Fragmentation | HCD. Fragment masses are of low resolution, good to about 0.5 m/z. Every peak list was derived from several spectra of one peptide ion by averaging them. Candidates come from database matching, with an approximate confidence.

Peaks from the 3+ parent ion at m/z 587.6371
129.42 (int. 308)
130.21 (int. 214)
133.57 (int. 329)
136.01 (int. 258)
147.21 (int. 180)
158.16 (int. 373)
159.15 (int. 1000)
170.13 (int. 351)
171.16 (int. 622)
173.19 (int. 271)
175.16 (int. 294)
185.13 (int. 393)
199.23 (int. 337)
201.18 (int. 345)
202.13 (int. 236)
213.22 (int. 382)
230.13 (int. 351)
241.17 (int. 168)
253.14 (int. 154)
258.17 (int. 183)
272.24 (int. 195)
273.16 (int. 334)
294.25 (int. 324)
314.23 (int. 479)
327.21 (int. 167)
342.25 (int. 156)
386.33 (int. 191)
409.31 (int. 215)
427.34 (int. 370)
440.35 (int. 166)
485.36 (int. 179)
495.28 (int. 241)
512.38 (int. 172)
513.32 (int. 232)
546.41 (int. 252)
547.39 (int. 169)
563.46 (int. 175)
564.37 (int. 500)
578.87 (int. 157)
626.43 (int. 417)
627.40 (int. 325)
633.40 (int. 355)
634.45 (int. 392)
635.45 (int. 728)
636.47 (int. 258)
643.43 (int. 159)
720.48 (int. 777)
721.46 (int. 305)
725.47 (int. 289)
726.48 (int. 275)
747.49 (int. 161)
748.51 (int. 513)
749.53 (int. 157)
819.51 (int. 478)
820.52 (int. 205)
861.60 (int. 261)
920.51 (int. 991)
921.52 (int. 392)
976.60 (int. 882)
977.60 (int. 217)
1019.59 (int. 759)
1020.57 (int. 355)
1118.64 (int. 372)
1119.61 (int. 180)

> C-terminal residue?
K, lysine.

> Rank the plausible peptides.
WANSALVVTVSSHDFK, probability 0.99

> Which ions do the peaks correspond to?
147.21 -> y1; 159.15 -> immonium W; 230.13 -> a2; 258.17 -> b2; 294.25 -> y2; 409.31 -> y3; 512.38 -> b10-H2O²⁺ or b5-H2O; 513.32 -> b5-NH3; 546.41 -> y4; 633.40 -> y5; 643.43 -> b6; 720.48 -> y6; 721.46 -> y6 M+1; 725.47 -> b7-NH3 or b14-H2O²⁺; 819.51 -> y7; 820.52 -> y7 M+1; 920.51 -> y8; 921.52 -> y8 M+1; 1019.59 -> y9; 1020.57 -> y9 M+1; 1118.64 -> y10; 1119.61 -> y10 M+1

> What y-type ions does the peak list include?
y1, y2, y3, y4, y5, y6, y7, y8, y9 and y10.

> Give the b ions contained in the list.
b2 and b6.

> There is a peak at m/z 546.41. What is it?
m/z 546.41 is due to y4, that is, the last 4 residues (HDFK), charge 1+.